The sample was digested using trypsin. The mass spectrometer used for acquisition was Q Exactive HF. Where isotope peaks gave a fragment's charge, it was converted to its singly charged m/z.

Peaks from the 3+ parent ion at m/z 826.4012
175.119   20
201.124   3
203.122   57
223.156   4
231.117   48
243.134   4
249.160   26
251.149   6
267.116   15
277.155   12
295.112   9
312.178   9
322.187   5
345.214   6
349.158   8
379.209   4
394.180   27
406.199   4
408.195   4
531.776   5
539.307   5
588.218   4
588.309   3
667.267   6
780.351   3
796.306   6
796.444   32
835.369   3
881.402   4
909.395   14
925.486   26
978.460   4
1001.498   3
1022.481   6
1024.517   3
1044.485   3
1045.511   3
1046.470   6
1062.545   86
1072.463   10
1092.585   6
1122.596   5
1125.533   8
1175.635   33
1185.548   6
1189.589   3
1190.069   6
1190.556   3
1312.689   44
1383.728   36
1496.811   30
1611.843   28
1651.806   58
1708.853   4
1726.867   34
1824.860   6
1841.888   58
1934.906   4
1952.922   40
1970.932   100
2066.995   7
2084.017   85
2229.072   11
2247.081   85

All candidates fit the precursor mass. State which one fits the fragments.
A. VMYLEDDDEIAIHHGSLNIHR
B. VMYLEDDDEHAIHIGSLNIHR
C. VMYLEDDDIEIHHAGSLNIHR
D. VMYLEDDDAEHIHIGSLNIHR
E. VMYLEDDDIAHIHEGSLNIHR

The answer is E.

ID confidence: 0.99
Identified fragments:
m/z 175.119: y1 +R
m/z 312.178: y2 +H
m/z 539.307: y4 +NI
m/z 796.444: y7 +GSL
m/z 925.486: y8 +E
m/z 1062.545: y9 +H
m/z 531.776: y9++
m/z 1175.635: y10 +I
m/z 1312.689: y11 +H
m/z 1383.728: y12 +A
m/z 1496.811: y13 +I
m/z 1611.843: y14 +D
m/z 1726.867: y15 +D
m/z 1841.888: y16 +D
m/z 1970.932: y17 +E
m/z 2084.017: y18 +L
m/z 2247.081: y19 +Y
m/z 231.117: b2 +VM
m/z 394.180: b3 +Y
m/z 1045.511: y9-NH3
m/z 1708.853: y15-H2O
m/z 1824.860: y16-NH3
m/z 1952.922: y17-H2O
m/z 2066.995: y18-NH3
m/z 2229.072: y19-H2O
m/z 203.122: a2
m/z 201.124: internal SL
m/z 223.156: internal HI-CO
m/z 243.134: internal LE
m/z 249.160: internal YL-CO
m/z 251.149: internal HI
m/z 267.116: internal MY-CO
m/z 277.155: internal YL
m/z 295.112: internal MY
m/z 322.187: internal IAH
m/z 406.199: internal YLE
m/z 408.195: internal MYL